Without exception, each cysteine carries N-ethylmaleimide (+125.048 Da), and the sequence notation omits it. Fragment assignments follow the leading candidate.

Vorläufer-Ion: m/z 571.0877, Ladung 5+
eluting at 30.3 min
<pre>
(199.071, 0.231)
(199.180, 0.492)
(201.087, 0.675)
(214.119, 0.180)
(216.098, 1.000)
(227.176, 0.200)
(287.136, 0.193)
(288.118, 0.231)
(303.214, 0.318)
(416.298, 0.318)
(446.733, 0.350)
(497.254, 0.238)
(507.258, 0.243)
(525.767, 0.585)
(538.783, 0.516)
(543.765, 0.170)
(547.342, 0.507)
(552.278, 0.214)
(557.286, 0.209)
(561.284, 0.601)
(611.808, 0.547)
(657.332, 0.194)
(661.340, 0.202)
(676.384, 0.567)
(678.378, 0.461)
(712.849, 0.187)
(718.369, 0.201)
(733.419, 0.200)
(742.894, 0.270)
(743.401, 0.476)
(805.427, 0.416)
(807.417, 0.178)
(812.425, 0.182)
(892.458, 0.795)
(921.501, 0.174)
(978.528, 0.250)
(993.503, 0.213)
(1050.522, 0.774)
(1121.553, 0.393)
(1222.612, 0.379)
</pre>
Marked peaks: 303.21 is y2; 416.30 is y3; 547.34 is y4; 676.38 is y5; 805.43 is y6; 892.46 is y7; 446.73 is y7++; 993.50 is y8; 497.25 is y8++; 1050.52 is y9; 525.77 is y9++; 1121.55 is y10; 561.28 is y10++; 1222.61 is y11; 611.81 is y11++; 661.34 is y12++; 718.37 is y13++; 216.10 is b2; 287.14 is b3; 552.28 is y10-H2O++; 199.07 is b2-NH3; 201.09 is int AE; 214.12 is int NV; 288.12 is int ETG
Assignment: SQAETGEIKGHYLNVTAGTSEEMLKR at M+2
How sure: fairly confident, 95%
Chemical formula: C120H197N35O43S
Explained intensity: 70%
Bond coverage: 14 of 25
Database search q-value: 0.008
Neutral mass: 2850.402 Da (M+2 peak)
Residues whose order the peaks leave open: S1-Q2, E4-L13, K25-R26

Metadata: Proteins were cut into peptides with trypsin. MS/MS on Q Exactive HF, fragmentation by HCD.